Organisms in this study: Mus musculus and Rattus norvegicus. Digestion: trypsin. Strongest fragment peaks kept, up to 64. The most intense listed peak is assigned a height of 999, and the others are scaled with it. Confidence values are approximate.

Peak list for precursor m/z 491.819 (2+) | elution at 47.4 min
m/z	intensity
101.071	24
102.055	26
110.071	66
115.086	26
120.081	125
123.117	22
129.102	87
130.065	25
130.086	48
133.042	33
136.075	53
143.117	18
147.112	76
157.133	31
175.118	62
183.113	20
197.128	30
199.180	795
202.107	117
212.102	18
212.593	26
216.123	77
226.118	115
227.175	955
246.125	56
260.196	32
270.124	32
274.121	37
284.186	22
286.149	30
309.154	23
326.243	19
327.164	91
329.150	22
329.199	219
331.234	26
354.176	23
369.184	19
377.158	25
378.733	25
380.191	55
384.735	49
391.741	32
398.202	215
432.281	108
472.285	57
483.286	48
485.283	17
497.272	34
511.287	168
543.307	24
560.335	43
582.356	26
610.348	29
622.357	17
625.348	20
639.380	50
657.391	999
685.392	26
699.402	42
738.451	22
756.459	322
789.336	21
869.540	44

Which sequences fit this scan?
LLVPQTAIK (prob. 0.99)

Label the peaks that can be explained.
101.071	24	imm Q
102.055	26	n/a
110.071	66	n/a
115.086	26	n/a
120.081	125	n/a
123.117	22	n/a
129.102	87	y_1-H2O
130.065	25	n/a
130.086	48	y_1-NH3
133.042	33	n/a
136.075	53	n/a
143.117	18	n/a
147.112	76	y_1
157.133	31	n/a
175.118	62	n/a
183.113	20	n/a
197.128	30	int VP
199.180	795	a_2
202.107	117	n/a
212.102	18	n/a
212.593	26	n/a
216.123	77	n/a
226.118	115	int PQ
227.175	955	b_2
246.125	56	n/a
260.196	32	y_2
270.124	32	n/a
274.121	37	n/a
284.186	22	n/a
286.149	30	n/a
309.154	23	int PQT-H2O
326.243	19	b_3
327.164	91	int PQT
329.150	22	n/a
329.199	219	y_6++
331.234	26	y_3
354.176	23	n/a
369.184	19	n/a
377.158	25	n/a
378.733	25	y_7++
380.191	55	n/a
384.735	49	n/a
391.741	32	n/a
398.202	215	int PQTA
432.281	108	y_4
472.285	57	n/a
483.286	48	n/a
485.283	17	n/a
497.272	34	n/a
511.287	168	int PQTAI
543.307	24	y_5-NH3
560.335	43	y_5
582.356	26	n/a
610.348	29	n/a
622.357	17	n/a
625.348	20	n/a
639.380	50	y_6-H2O
657.391	999	y_6
685.392	26	n/a
699.402	42	n/a
738.451	22	y_7-H2O
756.459	322	y_7
789.336	21	n/a
869.540	44	y_8

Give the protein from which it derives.
Transmembrane protein 200A (Tmem200a, Q8C817, Mus musculus), residues 443 to 451; it is shared, with other genes numbering 1.

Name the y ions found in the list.
y1, y2, y3, y4, y5, y6, y7 and y8.

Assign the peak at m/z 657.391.
m/z 657.391 is due to y_6, that is, the last 6 residues (PQTAIK), charge 1+.